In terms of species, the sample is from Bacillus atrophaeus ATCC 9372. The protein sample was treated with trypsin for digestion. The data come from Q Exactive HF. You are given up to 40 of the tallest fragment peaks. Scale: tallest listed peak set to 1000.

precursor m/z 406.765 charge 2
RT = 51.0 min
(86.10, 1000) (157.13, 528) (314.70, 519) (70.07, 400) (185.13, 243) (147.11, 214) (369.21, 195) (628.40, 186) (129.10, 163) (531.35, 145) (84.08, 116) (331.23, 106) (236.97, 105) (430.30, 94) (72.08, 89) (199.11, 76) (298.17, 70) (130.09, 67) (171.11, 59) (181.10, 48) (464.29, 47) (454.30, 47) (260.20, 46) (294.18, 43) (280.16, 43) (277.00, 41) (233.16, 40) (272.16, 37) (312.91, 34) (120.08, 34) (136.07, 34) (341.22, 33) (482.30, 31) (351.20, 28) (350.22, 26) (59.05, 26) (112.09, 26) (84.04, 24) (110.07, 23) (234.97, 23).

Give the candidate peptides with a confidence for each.
IAPTVALK - 99%

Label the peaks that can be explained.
{"immonium P": 70.07, "immonium V": 72.08, "immonium K-NH3": 84.08, "immonium L/I": 86.10, "y1-H2O": 129.10, "y1-NH3": 130.09, "y1": 147.11, "a2": 157.13, "VA internal": 171.11, "PT-H2O internal": 181.10, "b2": 185.13, "PT internal": 199.11, "y2": 260.20, "TVA internal": 272.16, "PTV-H2O internal": 280.16, "PTV internal": 298.17, "y6 2+": 314.70, "y3": 331.23, "y7-H2O 2+": 341.22, "y7 2+": 350.22, "APTV internal": 369.21, "y4": 430.30, "a5": 454.30, "b5-H2O": 464.29, "b5": 482.30, "y5": 531.35, "y6": 628.40}

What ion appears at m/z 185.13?
m/z 185.13 is labelled b2, which refers to the first 2 residues (IA), charge 1+.

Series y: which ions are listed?
y1, y2, y3, y4, y5, y6 and y7.

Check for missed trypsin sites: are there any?
None.